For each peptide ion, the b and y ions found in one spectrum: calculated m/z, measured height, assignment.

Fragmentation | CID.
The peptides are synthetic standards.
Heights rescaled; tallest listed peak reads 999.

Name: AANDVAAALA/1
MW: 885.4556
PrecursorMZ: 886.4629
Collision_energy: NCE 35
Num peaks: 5
471.2198 10 b5
542.2569 30 b6
613.2940 60 b7
684.3311 340 b8
797.4152 999 b9

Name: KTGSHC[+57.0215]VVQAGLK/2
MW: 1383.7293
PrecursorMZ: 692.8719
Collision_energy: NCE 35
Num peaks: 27
260.1969 24 y2
317.2183 72 y3
388.2554 108 y4
499.2478 84 b9^2
506.2738 241 y9^2
511.2623 60 b5
516.3140 84 y5
534.7664 24 b10^2
549.7899 48 y10^2
563.2771 169 b11^2
578.3006 193 y11^2
615.3824 120 y6
619.8192 481 b12^2
628.8244 999 y12^2
671.2930 72 b6
714.4509 96 y7
770.3614 72 b7
869.4298 120 b8
874.4815 241 y8
997.4884 108 b9
1011.5404 120 y9
1068.5255 96 b10
1098.5724 36 y10
1125.5470 60 b11
1155.5939 120 y11
1238.6310 120 b12
1256.6416 72 y12

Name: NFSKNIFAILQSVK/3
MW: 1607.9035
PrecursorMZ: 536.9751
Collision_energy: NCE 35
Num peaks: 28
246.1812 50 y2
287.6816 40 y5^2
333.2133 210 y3
344.2236 170 y6^2
352.6899 70 b6^2
379.7422 140 y7^2
426.2242 380 b7^2
453.2764 470 y8^2
461.2718 929 y4
477.2456 20 b4
509.8184 160 y9^2
518.2847 460 b9^2
566.8398 20 y10^2
574.3559 999 y5
591.2885 30 b5
630.8873 30 y11^2
638.8561 140 b11^2
674.4034 90 y12^2
682.3721 170 b12^2
687.4399 589 y6
704.3726 300 b6
731.9062 150 b13^2
747.9376 10 y13^2
758.4771 649 y7
851.4410 120 b7
905.5455 70 y8
922.4781 200 b8
1035.5621 80 b9

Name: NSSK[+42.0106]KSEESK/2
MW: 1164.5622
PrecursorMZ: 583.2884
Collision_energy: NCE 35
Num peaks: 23
202.0822 130 b2
234.1448 799 y2
289.1143 30 b3
290.1347 10 y5^2
354.1821 10 y6^2
363.1874 250 y3
402.1983 10 b7^2
439.2349 70 y7^2
459.2198 100 b4
482.7509 979 y8^2
492.2300 160 y4
510.2356 60 b9^2
526.2669 859 y9^2
579.2620 60 y5
587.3148 20 b5
674.3468 80 b6
707.3570 410 y6
803.3893 250 b7
877.4625 410 y7
932.4319 999 b8
964.4946 370 y8
1019.4640 300 b9
1051.5266 30 y9

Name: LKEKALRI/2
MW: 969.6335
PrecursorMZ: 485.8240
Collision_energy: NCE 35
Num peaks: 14
242.1863 130 b2
288.2030 40 y2
365.2345 10 y6^2
371.2289 140 b3
401.2871 70 y3
420.2767 150 b7^2
429.2820 999 y7^2
472.3242 230 y4
499.3239 30 b4
570.3610 10 b5
600.4191 250 y5
683.4450 20 b6
729.4617 709 y6
857.5567 10 y7

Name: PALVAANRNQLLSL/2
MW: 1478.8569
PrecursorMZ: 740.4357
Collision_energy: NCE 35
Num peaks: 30
282.1812 74 b3
332.2180 42 y3
381.2496 63 b4
445.3021 32 y4
452.2867 63 b5
454.2591 32 b9^2
479.2774 21 y8^2
514.7960 21 y9^2
518.2883 315 b10^2
523.3239 116 b6
550.3146 21 y10^2
573.3607 84 y5
574.8304 494 b11^2
599.8488 168 y11^2
631.3724 999 b12^2
637.3668 95 b7
656.3908 42 y12^2
674.8884 473 b13^2
687.4036 63 y6
691.9094 105 y13^2
793.4679 63 b8
843.5047 84 y7
907.5108 63 b9
957.5476 74 y8
1028.5847 84 y9
1035.5695 158 b10
1099.6218 126 y10
1148.6534 158 b11
1198.6902 221 y11
1261.7375 42 b12

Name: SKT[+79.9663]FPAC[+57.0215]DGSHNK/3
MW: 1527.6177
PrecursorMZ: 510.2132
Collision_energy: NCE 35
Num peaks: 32
147.1128 10 y1
199.6110 30 y3^2
216.1343 310 b2
243.1270 20 y4^2
261.1557 150 y2
271.6377 290 y5^2
272.6120 20 b4^2
321.1384 40 b5^2
329.1512 120 y6^2
356.6569 60 b6^2
397.1483 100 b3
398.2146 90 y3
409.1665 300 y7^2
436.6722 70 b7^2
444.6851 130 y8^2
485.2467 160 y4
493.2114 999 y9^2
494.1857 240 b8^2
542.2681 290 y5
544.2167 80 b4
566.7457 689 y10^2
634.7419 70 b11^2
641.2695 50 b5
657.2951 549 y6
691.7634 140 b12^2
712.3066 70 b6
721.3001 20 y12^2
817.3257 170 y7
872.3372 30 b7
888.3629 40 y8
985.4156 70 y9
987.3641 50 b8

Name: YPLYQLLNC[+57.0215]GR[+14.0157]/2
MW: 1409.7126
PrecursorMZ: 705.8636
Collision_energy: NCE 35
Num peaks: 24
246.1561 40 y2
261.1234 150 b2
317.1605 40 y5^2
373.7025 30 y6^2
374.2074 350 b3
406.1867 140 y3
437.7318 70 y7^2
519.2635 80 y8^2
520.2296 579 y4
537.2708 210 b4
575.8055 120 y9^2
624.3319 889 y10^2
633.3137 859 y5
665.3293 480 b5
746.3978 619 y6
778.4134 260 b6
874.4564 999 y7
891.4974 170 b7
1005.5404 40 b8
1037.5197 909 y8
1150.6038 320 y9
1165.5710 70 b9
1222.5925 70 b10
1247.6565 30 y10

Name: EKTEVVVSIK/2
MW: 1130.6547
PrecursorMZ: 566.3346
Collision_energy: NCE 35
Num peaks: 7
347.2289 230 y3
446.2973 230 y4
501.8133 230 y9^2
545.3657 384 y5
644.4341 230 y6
773.4767 307 y7
874.5244 999 y8

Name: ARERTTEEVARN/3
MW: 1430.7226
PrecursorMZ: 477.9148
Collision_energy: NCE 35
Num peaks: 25
228.1455 97 b2
230.1373 32 y4^2
257.1483 161 b4^2
289.1619 129 y2
307.6721 64 b5^2
357.1881 161 b3
358.1959 81 b6^2
359.1799 48 y6^2
360.1990 516 y3
409.7038 97 y7^2
422.7172 548 b7^2
459.2674 999 y4
460.2276 354 y8^2
487.2385 758 b8^2
513.2892 64 b4
536.7727 516 b9^2
538.2782 419 y9^2
572.2913 467 b10^2
588.3100 709 y5
602.7994 660 y10^2
650.3419 16 b11^2
680.8500 97 y11^2
717.3526 210 y6
818.4003 177 y7
919.4479 81 y8

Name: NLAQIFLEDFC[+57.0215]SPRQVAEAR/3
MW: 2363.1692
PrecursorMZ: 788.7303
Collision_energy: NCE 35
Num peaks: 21
228.1343 30 b2
299.1714 60 b3
427.2299 50 b4
463.7620 30 y8^2
507.2780 130 y9^2
540.3140 140 b5
587.2933 50 y10^2
660.8275 70 y11^2
687.3824 50 b6
718.3410 150 y12^2
782.8622 70 y13^2
800.4665 20 b7
839.4043 290 y14^2
912.9385 999 y15^2
929.5091 30 b8
969.4805 509 y16^2
1033.5099 539 y17^2
1044.5360 10 b9
1060.0175 10 b18^2
1069.0284 799 y18^2
1351.6351 20 b11

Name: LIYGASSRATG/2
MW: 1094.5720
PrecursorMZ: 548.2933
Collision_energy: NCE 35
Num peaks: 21
177.0870 40 y2
227.1754 200 b2
248.1241 30 y3
289.6483 10 y6^2
390.2387 100 b3
404.2252 60 y4
424.7349 70 b8^2
435.2092 549 y9^2
447.2602 90 b4
460.2534 90 b9^2
491.2572 210 y5
510.7773 999 b10^2
518.2973 200 b5
578.2892 210 y6
605.3293 80 b6
649.3264 100 y7
692.3614 50 b7
706.3478 250 y8
848.4625 90 b8
869.4112 819 y9
919.4996 200 b9

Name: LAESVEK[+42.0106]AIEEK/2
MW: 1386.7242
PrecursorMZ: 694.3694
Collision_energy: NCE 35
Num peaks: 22
276.1554 150 y2
314.1711 70 b3
401.2031 50 b4
405.1980 490 y3
444.7373 20 y7^2
500.2715 160 b5
518.2820 370 y4
589.3192 430 y5
602.3088 310 y10^2
629.3141 90 b6
637.8273 70 y11^2
759.4247 340 y6
799.4196 220 b7
870.4567 380 b8
888.4673 999 y7
983.5408 559 b9
987.5357 170 y8
1074.5677 380 y9
1112.5834 210 b10
1203.6104 160 y10
1241.6260 140 b11
1274.6475 20 y11

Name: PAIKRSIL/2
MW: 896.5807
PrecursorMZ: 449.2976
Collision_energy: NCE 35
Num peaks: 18
132.1019 20 y1
169.0972 300 b2
245.1860 30 y2
282.1812 90 b3
283.6923 20 b5^2
308.7107 20 y5^2
327.2083 40 b6^2
365.2527 240 y6^2
383.7503 999 b7^2
400.7713 490 y7^2
410.2762 20 b4
488.3191 180 y4
566.3773 40 b5
616.4141 440 y5
653.4093 30 b6
729.4981 529 y6
766.4934 60 b7
800.5353 150 y7